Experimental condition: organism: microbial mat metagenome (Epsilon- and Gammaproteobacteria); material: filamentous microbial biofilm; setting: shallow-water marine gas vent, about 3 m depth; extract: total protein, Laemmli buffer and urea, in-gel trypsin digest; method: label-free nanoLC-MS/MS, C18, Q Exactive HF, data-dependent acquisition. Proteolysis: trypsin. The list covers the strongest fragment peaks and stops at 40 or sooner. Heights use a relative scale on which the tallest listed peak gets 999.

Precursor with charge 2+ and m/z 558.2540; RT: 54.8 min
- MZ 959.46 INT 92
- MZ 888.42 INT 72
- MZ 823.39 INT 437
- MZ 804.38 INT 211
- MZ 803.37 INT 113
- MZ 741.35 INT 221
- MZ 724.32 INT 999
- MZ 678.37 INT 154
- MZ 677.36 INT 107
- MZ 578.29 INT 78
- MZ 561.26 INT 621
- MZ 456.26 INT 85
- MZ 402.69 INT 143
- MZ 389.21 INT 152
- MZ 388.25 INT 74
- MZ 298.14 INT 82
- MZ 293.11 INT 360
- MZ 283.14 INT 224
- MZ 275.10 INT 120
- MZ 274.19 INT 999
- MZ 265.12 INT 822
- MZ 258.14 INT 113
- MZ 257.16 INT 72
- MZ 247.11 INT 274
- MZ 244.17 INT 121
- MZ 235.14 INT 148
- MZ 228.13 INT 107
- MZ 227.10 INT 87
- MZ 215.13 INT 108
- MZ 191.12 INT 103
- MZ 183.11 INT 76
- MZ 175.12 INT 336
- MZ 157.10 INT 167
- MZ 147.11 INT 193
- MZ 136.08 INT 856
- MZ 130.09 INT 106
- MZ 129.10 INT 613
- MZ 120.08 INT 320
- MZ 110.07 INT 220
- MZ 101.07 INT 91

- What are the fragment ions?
  175.12 y1 +R, 274.19 y2 +V, 389.21 y3 +D, 561.26 y5 +GD, 724.32 y6 +Y, 823.39 y7 +V, 293.11 b2 +EY, 257.16 y2-17, 275.10 b2-18, 265.12 a2, 136.08 Imm-Y

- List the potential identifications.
  EYVYGDDVR
Certainty: confident, 99%
Runners-up: none close

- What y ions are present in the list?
  y1, y2, y3, y5, y6 and y7.

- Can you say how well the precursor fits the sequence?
  Taking 558.2538 as the calculated m/z, the error equals +0.3 ppm.